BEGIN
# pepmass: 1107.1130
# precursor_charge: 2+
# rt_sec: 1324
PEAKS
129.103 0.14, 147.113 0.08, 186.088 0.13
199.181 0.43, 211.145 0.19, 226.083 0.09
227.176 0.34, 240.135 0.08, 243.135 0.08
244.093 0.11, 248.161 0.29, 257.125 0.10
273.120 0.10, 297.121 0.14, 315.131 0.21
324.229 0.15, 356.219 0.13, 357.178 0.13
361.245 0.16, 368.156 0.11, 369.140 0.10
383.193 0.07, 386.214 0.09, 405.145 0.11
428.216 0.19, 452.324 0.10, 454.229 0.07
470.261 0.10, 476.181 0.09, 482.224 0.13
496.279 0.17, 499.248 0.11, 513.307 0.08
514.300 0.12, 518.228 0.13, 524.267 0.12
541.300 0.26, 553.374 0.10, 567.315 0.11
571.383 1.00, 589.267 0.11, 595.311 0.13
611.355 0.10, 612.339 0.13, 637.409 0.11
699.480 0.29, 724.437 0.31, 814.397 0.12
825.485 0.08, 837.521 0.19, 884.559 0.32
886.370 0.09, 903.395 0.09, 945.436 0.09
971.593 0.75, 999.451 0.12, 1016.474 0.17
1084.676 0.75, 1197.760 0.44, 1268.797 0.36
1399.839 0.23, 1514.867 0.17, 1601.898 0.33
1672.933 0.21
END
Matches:
#1 LLENAASDMAIISGQKPLITK (confidence 99%)
Modified residues: none; Error: -1.0 ppm; Intensity explained: 80%; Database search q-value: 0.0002; Precursor neutral mass: 2212.211 Da; Residues the ladder does not order: G14-Q15, P17-L18
Peak identities: y1 (147.113); y2 (248.161); y3 (361.245); y5 (571.383); y6 (699.480); y8 (884.559); y9 (971.593); y10 (1084.676); y11 (1197.760); y12 (1268.797); y13 (1399.839); y14 (1514.867); y15 (1601.898); y16 (1672.933); b2 (227.176); b3 (356.219); b4 (470.261); b5 (541.300); b6 (612.339); b8 (814.397); b9 (945.436); b10 (1016.474); y1-H2O (129.103); y5-H2O (553.374); b5-NH3 (524.267); b6-NH3 (595.311); b10-NH3 (999.451); a2 (199.181); a5 (513.307); internal NA (186.088); internal PL (211.145); internal EN-H2O (226.083); internal LE (243.135); internal EN (244.093); internal NAA (257.125); internal SGQ (273.120); internal ENA-H2O (297.121); internal ENA (315.131); internal PLI (324.229); internal LEN (357.178); internal ASDM (405.145); internal LENA (428.216); internal KPLI (452.324)

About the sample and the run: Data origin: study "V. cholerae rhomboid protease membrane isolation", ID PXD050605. Source organism: Vibrio cholerae O1 biovar El Tor str. N16961. Recorded for this sample: strain: N16961; material: membrane fraction; fraction: gel band 10. Enzymatic digestion was performed using trypsin. MS used: Orbitrap Fusion Lumos.